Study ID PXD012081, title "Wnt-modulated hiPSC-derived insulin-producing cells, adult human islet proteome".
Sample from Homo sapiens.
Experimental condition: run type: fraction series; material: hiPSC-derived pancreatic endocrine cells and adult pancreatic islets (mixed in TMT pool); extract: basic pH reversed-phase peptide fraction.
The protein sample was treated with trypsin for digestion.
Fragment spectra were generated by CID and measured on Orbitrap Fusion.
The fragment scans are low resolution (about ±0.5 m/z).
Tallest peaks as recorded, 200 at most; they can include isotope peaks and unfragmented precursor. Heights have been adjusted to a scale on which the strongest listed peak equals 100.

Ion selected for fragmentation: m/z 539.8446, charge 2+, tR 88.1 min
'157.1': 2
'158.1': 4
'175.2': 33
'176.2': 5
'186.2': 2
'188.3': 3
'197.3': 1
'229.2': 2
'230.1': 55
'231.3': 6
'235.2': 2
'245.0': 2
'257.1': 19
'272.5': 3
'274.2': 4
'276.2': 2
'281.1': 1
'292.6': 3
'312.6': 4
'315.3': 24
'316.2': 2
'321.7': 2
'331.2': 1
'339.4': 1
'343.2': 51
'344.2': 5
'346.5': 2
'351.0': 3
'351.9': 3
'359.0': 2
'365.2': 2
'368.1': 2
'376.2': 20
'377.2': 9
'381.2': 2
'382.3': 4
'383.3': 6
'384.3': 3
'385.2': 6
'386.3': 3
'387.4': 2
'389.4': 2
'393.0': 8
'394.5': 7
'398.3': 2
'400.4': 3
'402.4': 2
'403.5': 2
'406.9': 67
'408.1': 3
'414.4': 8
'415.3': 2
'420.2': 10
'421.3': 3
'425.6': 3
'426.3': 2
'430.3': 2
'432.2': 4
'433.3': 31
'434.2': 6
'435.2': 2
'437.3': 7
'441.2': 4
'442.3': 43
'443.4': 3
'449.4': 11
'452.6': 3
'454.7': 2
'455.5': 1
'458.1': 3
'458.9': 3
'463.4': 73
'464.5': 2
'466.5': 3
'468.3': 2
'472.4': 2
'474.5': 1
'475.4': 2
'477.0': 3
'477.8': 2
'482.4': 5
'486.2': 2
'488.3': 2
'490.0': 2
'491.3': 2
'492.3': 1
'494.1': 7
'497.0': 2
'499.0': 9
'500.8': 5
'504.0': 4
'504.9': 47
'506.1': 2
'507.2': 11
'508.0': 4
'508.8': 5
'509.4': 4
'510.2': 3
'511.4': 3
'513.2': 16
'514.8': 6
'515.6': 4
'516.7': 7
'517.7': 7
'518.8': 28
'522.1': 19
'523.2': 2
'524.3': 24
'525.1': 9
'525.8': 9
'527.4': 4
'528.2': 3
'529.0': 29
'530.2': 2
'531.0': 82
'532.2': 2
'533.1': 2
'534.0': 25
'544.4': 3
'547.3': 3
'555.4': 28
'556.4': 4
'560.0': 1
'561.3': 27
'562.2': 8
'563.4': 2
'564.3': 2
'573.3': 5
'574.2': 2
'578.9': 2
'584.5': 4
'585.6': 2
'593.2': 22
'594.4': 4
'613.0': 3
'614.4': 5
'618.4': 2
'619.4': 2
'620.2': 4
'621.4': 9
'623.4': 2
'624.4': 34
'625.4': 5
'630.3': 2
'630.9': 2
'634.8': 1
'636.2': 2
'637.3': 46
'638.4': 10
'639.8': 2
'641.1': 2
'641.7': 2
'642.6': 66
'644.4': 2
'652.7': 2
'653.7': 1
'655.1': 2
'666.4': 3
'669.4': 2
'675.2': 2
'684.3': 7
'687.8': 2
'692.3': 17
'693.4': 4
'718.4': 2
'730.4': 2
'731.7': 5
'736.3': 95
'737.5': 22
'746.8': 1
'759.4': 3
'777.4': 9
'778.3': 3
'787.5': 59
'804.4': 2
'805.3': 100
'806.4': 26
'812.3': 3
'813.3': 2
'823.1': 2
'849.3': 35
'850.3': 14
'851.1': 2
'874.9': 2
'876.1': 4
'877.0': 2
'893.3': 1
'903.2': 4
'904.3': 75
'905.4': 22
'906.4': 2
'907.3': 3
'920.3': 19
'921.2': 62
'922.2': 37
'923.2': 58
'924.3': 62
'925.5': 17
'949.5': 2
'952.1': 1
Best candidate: (tmt)-LVLSYVR - very likely, 95%
PTMs: a TMT 6/10/11-plex tag on the N-terminus | Monoisotopic mass: 1077.6749 Da | Backbone bonds with an ion: 6 of 6 | Neutral mass: 1077.675 Da
Fragment annotation:
  175.2 y1
  257.1 y2-NH3
  274.2 y2
  315.3 a1
  343.2 b1
  414.4 a2
  420.2 y3-NH3
  421.3 y3-NH3 isotope
  437.3 y3
  442.3 b2
  443.4 b2 isotope
  507.2 y4-NH3
  508.0 y4-NH3 isotope
  524.3 y4
  525.1 y4 isotope
  527.4 a3
  531.0 precursor-H2O 2+
  555.4 b3
  556.4 b3 isotope
  637.3 y5
  638.4 y5 isotope
  642.6 b4
  736.3 y6
  737.5 y6 isotope
  805.3 b5
  806.4 b5 isotope
  904.3 b6
  905.4 b6 isotope